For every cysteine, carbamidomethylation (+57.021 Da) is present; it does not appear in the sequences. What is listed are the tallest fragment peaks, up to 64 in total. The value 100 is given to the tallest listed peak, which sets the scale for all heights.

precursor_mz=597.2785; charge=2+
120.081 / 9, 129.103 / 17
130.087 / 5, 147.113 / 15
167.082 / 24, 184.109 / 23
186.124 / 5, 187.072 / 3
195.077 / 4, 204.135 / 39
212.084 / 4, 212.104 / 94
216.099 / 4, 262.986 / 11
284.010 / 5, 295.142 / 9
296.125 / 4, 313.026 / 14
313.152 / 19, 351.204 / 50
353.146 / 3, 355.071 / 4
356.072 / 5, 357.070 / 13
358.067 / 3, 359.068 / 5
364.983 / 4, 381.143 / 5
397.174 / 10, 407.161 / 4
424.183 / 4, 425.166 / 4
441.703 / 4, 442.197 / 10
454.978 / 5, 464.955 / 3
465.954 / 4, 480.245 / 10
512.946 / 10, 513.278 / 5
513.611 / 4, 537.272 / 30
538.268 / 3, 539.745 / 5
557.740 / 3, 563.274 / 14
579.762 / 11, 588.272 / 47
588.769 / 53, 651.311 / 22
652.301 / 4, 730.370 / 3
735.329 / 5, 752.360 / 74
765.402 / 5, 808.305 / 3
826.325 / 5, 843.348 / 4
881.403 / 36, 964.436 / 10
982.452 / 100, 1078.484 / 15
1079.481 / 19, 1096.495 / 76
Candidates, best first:
  PNTETNGEFGK 99%
Chemical formula: C50H76N14O20; Protein match: Heterogeneous nuclear ribonucleoprotein K (HNRNPK, P61978); Organism: Homo sapiens; Neutral mass: 1192.542 Da; Residues the ladder does not order: none
Peak labels:
ion	m/z
y1	147.113
y2	204.135
y3	351.204
y4	480.245
y5	537.272
y6	651.311
y7	752.360
y8	881.403
y9	982.452
y10	1096.495
b2	212.104
b3	313.152
b4	442.197
b8	843.348
y1-18	129.103
y1-17	130.087
y2-18	186.124
y7-17	735.329
y9-18	964.436
y10-18	1078.484
y10-18^2	539.745
b2-17	195.077
b3-18	295.142
b3-17	296.125
b4-18	424.183
b4-17	425.166
b8-17	826.325
a2	184.109
parent-18^2	588.272
parent-17^2	588.769
int(GE)	187.072
int(NT)	216.099
imm(F)	120.081
y10-18 iso1	1079.481

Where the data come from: In terms of species, the sample is from Homo sapiens. Peptide fragmentation: HCD.